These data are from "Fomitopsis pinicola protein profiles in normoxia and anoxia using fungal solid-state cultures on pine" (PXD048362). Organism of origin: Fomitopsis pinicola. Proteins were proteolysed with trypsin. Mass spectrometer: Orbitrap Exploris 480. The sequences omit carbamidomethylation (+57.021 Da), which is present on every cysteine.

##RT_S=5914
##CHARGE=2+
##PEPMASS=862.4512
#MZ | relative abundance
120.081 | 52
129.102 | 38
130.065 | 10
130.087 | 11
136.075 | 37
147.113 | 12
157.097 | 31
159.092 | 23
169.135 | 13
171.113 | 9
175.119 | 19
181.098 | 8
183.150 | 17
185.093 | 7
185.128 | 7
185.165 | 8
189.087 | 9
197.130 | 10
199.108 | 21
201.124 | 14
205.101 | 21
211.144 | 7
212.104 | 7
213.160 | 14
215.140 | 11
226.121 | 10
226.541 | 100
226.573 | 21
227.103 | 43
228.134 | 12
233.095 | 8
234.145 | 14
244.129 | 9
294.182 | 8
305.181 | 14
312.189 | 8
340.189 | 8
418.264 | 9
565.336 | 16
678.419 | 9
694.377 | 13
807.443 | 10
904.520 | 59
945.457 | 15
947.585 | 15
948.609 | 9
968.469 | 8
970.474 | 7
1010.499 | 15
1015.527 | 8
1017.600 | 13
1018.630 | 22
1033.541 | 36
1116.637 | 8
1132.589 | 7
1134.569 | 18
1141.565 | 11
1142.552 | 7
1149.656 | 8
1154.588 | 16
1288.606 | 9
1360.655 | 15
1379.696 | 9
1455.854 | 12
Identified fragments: 147.113 = y1 | 234.145 = y2 | 305.181 = y3 | 418.264 = y4 | 565.336 = y5 | 678.419 = y6 | 947.585 = y9 | 1018.630 = y10 | 1149.656 = y11 | 157.097 = b2 | 244.129 = b3 | 130.087 = y1-NH3 | 226.121 = b3-H2O | 1141.565 = b12-H2O | 1288.606 = b13-H2O | 129.102 = a2 | 120.081 = imm. F
Top hit: VGSTDDMAGLVIFLASK [0.99]
Calculated mass: 1722.8862 Da
Mass error: +0.9 ppm
Cleavages seen: 11 of 16
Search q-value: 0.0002
Observed mass: 1722.888 Da
Order not fixed by the main ion series: V1-G2, T4-D6, G9-V11